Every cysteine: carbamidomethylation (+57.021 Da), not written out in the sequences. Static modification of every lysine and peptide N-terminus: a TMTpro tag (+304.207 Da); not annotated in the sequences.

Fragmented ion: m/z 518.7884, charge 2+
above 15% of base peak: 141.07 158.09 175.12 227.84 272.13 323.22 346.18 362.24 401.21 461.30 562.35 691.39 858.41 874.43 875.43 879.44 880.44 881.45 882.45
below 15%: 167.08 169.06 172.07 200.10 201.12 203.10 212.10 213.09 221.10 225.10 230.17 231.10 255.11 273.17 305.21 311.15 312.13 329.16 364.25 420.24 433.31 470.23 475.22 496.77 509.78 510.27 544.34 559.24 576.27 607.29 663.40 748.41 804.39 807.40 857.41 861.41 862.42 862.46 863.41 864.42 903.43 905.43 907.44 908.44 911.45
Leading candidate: GVTEGNR
Conf.: near certain, 99%
Elemental formula: C36[13C]7H74N12[15N]2O15 | Intensity explained: 30% | Bond coverage: 6 of 6 | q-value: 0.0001 | Species: Homo sapiens
Assignments: {"158.09": "y1-NH3+", "175.12": "y1+", "272.13": "y2-NH3+", "305.21": "intact tag", "329.16": "y3-NH3+", "346.18": "y3+", "362.24": "b1+", "433.31": "a2+", "461.30": "b2+", "475.22": "y4+", "509.78": "precursor-H2O++", "510.27": "precursor-NH3++", "544.34": "b3-H2O+", "559.24": "y5-NH3+", "562.35": "b3+", "576.27": "y5+", "663.40": "a4+", "691.39": "b4+", "748.41": "b5+", "862.46": "b6+"}

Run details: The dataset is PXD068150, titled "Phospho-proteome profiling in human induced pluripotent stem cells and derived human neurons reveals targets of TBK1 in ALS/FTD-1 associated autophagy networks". Material from Homo sapiens was analysed. The sample: method: TMTpro 18-plex, Orbitrap HCD MS2. Enzyme used for proteolysis: trypsin. Frag. method: HCD.